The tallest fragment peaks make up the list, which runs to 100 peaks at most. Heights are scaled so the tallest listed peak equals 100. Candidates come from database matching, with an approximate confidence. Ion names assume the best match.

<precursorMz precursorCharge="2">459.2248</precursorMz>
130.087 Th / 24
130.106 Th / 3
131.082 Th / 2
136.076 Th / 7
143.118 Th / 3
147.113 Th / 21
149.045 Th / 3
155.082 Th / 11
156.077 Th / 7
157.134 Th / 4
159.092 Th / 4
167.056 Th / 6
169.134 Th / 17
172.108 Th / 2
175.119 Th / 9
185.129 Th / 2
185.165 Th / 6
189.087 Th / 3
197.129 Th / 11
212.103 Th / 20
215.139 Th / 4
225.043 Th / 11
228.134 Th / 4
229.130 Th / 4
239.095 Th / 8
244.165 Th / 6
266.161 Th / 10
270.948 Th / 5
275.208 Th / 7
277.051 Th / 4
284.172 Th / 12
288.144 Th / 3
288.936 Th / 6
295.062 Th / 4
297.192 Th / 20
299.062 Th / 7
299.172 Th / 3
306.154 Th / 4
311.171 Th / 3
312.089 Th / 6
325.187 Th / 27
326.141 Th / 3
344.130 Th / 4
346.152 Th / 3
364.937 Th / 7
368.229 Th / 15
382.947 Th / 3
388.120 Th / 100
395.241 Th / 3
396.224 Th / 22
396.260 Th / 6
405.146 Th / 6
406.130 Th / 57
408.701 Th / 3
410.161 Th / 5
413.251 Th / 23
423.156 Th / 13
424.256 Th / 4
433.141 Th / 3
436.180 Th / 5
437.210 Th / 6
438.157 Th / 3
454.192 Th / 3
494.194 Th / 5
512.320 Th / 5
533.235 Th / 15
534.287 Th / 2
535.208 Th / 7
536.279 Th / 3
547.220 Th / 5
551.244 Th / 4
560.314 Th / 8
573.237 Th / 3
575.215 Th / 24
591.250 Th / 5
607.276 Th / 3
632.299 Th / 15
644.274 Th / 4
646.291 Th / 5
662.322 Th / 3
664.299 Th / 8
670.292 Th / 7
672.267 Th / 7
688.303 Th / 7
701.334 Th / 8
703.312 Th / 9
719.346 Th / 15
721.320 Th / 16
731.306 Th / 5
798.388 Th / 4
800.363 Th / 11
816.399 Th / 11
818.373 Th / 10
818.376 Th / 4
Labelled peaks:
130.09  y1-NH3
147.11  y1
169.13  a2
197.13  b2
212.10  int. PGG
228.13  int. GGL
266.16  y2-H2O
284.17  y2
299.17  int. GGLA
311.17  b4
325.19  int. PGGL
396.22  int. PGGLA
396.26  a5
405.15  y3-H2O
406.13  y3-NH3
423.16  y3
424.26  b5
494.19  y4
535.21  int. PGGLAD[Cation:Al]
607.28  y5
646.29  y6-H2O
664.30  y6
703.31  y7-H2O
721.32  y7
800.36  y8-H2O
818.37  y8
Shortlist:
#1 VPGGLADHK with an aluminium ion in place of three protons (+23.958 Da) (unlocalised): highly likely
Protein match: Decorin (DCN, O46542); Observed mass: 916.435 Da

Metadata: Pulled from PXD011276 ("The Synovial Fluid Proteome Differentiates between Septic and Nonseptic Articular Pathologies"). This one is from Equus caballus. Sample details: material: synovial fluid; health: healthy; collection: post mortem, abattoir; extract: ProteoMiner low-abundance protein enrichment, on-bead tryptic digest. The proteins were cleaved with trypsin. The data come from Q Exactive.